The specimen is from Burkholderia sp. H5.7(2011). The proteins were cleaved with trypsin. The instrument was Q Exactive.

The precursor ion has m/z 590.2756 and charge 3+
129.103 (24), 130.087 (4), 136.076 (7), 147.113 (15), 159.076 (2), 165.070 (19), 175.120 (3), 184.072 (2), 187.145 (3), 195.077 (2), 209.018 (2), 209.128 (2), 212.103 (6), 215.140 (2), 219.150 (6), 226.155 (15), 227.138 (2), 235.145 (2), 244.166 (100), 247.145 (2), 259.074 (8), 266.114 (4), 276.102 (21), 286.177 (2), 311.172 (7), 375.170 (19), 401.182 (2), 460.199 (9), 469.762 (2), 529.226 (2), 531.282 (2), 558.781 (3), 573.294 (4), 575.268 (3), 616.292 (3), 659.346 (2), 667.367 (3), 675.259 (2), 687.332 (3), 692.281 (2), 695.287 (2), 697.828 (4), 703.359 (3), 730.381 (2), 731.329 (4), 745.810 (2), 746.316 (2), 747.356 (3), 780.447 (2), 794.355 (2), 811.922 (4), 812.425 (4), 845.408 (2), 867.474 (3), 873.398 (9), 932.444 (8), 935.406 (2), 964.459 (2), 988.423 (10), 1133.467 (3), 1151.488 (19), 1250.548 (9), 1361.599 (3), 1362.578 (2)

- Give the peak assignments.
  {"y2": 244.17, "y1-H2O": 129.10, "b2": 276.10, "b3": 375.17, "y1": 147.11, "y2-H2O": 226.16, "b2-NH3": 259.07, "b3-CH4SO": 311.17, "imm(Y)": 136.08, "b2-CH4SO": 212.10, "y12++": 697.83, "y1-NH3": 130.09, "y13++": 747.36, "y10++": 558.78, "y6": 703.36, "y5": 575.27, "y11++": 616.29, "y2-NH3": 227.14}

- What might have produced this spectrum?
  M[+15.9949]QVYDGENLKDTDPK
Probability correct: 99%
Other possibilities: none
Likely co-fragmented peptide: VFSDAQGEVAR/2 at m/z 589.80, with y1 175.12, b2 247.15, y6 659.35, y7 730.38, y8 845.41, y9 932.44